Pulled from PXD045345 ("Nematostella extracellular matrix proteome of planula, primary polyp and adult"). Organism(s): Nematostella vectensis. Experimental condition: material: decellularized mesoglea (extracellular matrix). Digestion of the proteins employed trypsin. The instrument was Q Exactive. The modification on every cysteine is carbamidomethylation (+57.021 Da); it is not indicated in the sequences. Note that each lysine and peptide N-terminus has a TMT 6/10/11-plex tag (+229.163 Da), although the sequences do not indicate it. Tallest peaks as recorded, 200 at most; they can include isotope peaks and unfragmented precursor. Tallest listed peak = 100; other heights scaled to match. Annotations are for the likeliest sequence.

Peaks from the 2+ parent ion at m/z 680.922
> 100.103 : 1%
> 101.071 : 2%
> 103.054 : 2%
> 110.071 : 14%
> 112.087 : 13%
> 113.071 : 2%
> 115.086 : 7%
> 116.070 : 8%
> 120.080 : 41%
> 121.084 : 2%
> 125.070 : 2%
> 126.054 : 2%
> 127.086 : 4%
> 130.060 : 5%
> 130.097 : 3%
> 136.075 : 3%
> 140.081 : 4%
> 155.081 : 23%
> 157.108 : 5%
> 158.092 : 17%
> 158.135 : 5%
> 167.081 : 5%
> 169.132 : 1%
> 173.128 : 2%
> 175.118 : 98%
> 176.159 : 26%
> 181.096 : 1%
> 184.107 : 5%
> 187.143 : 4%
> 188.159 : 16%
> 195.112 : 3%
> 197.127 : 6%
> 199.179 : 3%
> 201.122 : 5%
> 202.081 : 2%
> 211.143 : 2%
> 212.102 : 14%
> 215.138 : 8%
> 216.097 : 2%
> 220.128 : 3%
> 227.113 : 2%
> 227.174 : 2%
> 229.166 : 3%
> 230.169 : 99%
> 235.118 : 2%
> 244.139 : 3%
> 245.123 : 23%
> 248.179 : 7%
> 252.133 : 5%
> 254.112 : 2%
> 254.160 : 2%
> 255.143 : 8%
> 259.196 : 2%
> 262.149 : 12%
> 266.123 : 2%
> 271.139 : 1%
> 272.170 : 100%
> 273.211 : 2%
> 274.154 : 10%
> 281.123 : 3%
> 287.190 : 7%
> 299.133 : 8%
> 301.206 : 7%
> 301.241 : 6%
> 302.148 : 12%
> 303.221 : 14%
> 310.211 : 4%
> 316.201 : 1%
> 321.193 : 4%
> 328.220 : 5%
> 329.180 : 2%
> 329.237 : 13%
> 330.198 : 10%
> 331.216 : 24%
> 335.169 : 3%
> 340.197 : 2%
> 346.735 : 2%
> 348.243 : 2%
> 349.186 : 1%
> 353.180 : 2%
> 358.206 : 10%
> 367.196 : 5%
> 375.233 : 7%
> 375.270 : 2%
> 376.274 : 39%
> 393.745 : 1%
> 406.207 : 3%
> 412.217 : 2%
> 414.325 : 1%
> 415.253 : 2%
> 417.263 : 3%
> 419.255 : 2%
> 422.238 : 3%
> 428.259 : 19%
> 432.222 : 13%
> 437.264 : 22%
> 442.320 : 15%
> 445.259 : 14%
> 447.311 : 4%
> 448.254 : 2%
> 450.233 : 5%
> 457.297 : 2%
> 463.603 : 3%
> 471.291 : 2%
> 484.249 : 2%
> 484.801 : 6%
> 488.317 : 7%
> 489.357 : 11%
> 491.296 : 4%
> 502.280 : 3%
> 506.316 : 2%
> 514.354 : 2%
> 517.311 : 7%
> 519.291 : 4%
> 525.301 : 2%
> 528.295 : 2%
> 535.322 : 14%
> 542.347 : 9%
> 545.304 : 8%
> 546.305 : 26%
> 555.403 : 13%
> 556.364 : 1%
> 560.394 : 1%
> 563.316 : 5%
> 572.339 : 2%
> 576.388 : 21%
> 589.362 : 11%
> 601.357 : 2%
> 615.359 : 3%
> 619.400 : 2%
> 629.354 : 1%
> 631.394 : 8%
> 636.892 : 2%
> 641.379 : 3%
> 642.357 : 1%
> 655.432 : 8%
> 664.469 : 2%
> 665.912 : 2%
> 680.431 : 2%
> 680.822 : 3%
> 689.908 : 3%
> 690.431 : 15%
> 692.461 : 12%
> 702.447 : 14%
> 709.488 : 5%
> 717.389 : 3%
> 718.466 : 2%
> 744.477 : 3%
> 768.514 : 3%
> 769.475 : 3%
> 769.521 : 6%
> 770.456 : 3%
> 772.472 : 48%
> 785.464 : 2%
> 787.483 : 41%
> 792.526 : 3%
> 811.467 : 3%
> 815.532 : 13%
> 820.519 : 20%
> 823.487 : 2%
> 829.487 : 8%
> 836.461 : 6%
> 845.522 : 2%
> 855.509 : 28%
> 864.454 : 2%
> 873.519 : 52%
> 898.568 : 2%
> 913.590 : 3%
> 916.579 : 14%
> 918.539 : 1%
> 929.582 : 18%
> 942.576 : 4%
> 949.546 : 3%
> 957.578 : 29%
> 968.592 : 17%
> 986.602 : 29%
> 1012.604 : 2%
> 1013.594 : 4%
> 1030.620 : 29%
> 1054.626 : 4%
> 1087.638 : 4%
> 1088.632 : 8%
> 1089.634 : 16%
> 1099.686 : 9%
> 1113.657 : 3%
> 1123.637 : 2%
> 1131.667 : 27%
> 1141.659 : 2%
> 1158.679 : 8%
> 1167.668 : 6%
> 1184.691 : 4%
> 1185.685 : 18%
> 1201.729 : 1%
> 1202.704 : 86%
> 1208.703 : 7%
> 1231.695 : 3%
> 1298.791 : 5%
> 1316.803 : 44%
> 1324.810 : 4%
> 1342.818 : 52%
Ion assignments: y1 at 175.118 | y2 at 262.149 | y3 at 375.233 | y4 at 488.317 | y5 at 589.362 | y6 at 702.447 | y7 at 815.532 | y8 at 916.579 | y9 at 1030.620 | b1 at 331.216 | b2 at 445.259 | b3 at 546.305 | b5 at 772.472 | b6 at 873.519 | b7 at 986.602 | b8 at 1099.686 | y1-H2O at 157.108 | y1-NH3 at 158.092 | y2-H2O at 244.139 | y2-NH3 at 245.123 | y3-NH3 at 358.206 | y4-NH3 at 471.291 | y5-NH3 at 572.339 | y8-H2O at 898.568 | y9-H2O at 1012.604 | y9-NH3 at 1013.594 | b3-H2O at 528.295 | b4-H2O at 641.379 | b4-NH3 at 642.357 | b6-H2O at 855.509 | b7-H2O at 968.592 | a1 at 303.221 | a2 at 417.263 | a5 at 744.477 | a6 at 845.522 | internal-TLI-H2O at 310.211 | internal-TLI at 328.220 | internal-NTL at 329.180 | internal-TLIS at 415.253 | immonium R-NH3 at 112.087 | cleaved tag at 230.169
Likeliest peptide: TNTLITLISR
Confidence: firm, 99%
Competing matches: none
Formula: C57[13C]4H110N15[15N]O18
Calculated monoisotopic mass: 1359.8289 Da
Bonds covered: 9 of 9
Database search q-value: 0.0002
From protein: Kazal-like domain-containing protein (NEMVEDRAFT_v1g107329, A7S7C5)
Residues: 42-51
Taxon: Nematostella vectensis